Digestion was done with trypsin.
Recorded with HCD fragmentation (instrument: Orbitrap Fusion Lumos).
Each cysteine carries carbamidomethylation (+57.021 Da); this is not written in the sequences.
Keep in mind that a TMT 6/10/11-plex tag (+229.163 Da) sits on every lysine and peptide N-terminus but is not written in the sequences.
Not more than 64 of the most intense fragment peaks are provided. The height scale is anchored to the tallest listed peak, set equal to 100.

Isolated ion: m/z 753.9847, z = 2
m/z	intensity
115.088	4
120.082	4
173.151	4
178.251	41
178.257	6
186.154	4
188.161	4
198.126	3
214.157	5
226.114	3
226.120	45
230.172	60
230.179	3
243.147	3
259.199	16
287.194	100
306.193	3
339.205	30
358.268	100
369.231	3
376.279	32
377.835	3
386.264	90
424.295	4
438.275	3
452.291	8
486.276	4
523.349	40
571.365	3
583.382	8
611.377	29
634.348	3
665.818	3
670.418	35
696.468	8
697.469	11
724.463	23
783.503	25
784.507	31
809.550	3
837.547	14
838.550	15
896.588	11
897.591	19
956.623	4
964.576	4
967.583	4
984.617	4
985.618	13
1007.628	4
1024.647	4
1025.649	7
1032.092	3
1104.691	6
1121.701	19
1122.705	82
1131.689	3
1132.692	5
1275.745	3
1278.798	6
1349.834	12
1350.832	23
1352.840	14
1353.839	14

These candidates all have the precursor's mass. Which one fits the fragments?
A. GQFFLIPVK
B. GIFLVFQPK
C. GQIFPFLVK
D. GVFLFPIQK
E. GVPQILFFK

Answer: E
Matched fragment ions of the b and y series: 3 for A, 3 for B, 3 for C, 5 for D and 14 for E.

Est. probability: 0.99
Assigned peaks:
- 120.082: immonium F
- 198.126: internal-PQ-CO
- 226.120: internal-PQ
- 230.172: whole tag
- 259.199: a1
- 287.194: b1
- 339.205: internal-PQI
- 358.268: a2
- 376.279: y1
- 386.264: b2
- 438.275: internal-VPQI
- 452.291: internal-PQIL
- 523.349: y2
- 583.382: a4
- 611.377: b4
- 670.418: y3
- 696.468: a5
- 724.463: b5
- 783.503: y4
- 809.550: a6
- 837.547: b6
- 896.588: y5
- 956.623: a7
- 967.583: b7-NH3
- 984.617: b7
- 1007.628: y6-NH3
- 1024.647: y6
- 1121.701: y7
- 1131.689: b8